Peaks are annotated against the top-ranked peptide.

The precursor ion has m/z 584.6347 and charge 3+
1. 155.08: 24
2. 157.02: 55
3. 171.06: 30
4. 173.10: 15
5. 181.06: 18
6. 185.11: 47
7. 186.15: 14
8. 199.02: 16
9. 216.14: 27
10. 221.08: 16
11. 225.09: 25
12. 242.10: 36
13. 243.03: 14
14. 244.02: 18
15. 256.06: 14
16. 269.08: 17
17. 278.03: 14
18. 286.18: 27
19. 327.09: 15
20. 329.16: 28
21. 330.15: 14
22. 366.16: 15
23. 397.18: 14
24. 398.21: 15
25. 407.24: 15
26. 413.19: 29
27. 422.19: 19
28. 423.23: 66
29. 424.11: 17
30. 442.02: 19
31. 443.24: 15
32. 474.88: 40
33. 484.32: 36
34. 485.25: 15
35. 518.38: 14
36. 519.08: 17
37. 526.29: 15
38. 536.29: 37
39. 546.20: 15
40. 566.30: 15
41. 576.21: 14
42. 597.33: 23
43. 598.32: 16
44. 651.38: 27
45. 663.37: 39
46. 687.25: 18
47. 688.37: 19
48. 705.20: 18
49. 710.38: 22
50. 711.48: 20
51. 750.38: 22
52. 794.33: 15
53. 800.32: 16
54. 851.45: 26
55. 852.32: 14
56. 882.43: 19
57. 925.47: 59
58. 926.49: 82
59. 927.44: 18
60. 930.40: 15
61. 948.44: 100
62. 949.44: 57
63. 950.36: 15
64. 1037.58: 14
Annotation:
  155.08 y1 +K(+8.01)
  286.18 y2 +M
  423.23 y3 +H
  536.29 y4 +I
  651.38 y5 +D
  750.38 y6 +V
  851.45 y7 +T
  948.44 y8 +P
  474.88 y8²⁺
  185.11 b2 +LA
  242.10 b3 +G
  687.25 b7-H2O
  157.02 a2
  424.11 y3+i
  852.32 y7+i
  949.44 y8+i
Best candidate: LAGGYENVPTVDIHMK(+8.01)
Probability: 99%
Modifications: a heavy SILAC label on K16; Theoretical neutral mass: 1750.8804 Da; Precursor mass error: +1.1 ppm; Bond coverage: 10 of 15; Source protein: Multifunctional procollagen lysine hydroxylase and glycosyltransferase LH3 (PLOD3, O60568); Location: 600-615; Observed mass: 1750.882 Da; Residues whose order the peaks leave open: L1-A2, G4-V8

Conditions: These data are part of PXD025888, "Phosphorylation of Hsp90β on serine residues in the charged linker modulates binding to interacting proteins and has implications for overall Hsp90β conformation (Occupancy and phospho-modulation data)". Taxon: Homo sapiens. Note that the instrument was Orbitrap Fusion. Fragment masses are of low resolution, good to about 0.5 m/z.